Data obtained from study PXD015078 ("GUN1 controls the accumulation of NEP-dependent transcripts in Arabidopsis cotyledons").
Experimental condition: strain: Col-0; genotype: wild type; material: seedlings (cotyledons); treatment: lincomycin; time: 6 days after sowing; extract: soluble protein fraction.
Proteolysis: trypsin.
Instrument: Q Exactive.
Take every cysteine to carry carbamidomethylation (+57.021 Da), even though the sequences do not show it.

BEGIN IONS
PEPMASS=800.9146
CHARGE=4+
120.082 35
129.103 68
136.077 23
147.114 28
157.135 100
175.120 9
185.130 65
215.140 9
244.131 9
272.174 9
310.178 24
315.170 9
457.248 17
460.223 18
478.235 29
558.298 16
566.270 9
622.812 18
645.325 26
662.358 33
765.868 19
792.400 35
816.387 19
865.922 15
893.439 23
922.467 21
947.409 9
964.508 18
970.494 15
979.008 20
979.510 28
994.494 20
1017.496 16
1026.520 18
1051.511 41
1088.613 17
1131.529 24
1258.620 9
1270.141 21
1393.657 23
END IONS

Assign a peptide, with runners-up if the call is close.
1. ALADKYPEENLLLVTHGEGVGTTFSTFYK - high, 99%

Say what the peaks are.
mz,ion
120.082,immonium F
129.103,y1-H2O
136.077,immonium Y
147.114,y1
157.135,a2
185.130,b2
244.131,int. DK
310.178,y2
457.248,y3
558.298,y4
566.270,b10^2
622.812,b11^2
645.325,y5
662.358,b6
765.868,y14^2
792.400,y6
816.387,y15^2
865.922,y16^2
893.439,y7
922.467,y17^2
970.494,y18-NH3^2
979.008,y18^2
979.510,y18^2 13C
994.494,y8
1017.496,b9
1051.511,y9
1131.529,b10
1270.141,y23^2
1393.657,y13